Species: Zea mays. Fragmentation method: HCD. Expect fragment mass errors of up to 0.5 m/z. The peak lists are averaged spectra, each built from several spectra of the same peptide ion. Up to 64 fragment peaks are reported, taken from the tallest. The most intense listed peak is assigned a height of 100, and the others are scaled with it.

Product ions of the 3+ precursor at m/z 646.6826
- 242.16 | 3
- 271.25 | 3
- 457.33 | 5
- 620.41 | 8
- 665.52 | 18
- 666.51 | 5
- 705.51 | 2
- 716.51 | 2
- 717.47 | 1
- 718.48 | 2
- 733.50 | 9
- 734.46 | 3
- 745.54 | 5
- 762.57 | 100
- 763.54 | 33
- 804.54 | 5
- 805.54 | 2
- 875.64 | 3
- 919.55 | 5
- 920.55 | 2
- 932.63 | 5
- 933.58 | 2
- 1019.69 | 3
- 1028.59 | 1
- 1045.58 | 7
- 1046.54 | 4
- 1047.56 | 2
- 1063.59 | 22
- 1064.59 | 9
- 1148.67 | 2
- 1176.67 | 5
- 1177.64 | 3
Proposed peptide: KAEQYLADSGLPYTIIR (0.99)
Mods: none | Calculated monoisotopic mass: 1937.0258 Da | Share of listed intensity explained: 94% | Cleavages seen: 9 of 16
Peak labels:
y6 762.57
y6 isotope 763.54
b10 1063.59
y5 665.52
b6 733.50
b10 isotope 1064.59
b5 620.41
b10-H2O 1045.58
b11 1176.67
b7 804.54
y5 isotope 666.51
y8 932.63
b4 457.33
b8 919.55
y6-NH3 745.54
y9 1019.69
b6 isotope 734.46
y7 875.64
b11 isotope 1177.64
y2-NH3 271.25
b6-NH3 716.51
y8 isotope 933.58
b7 isotope 805.54
b8 isotope 920.55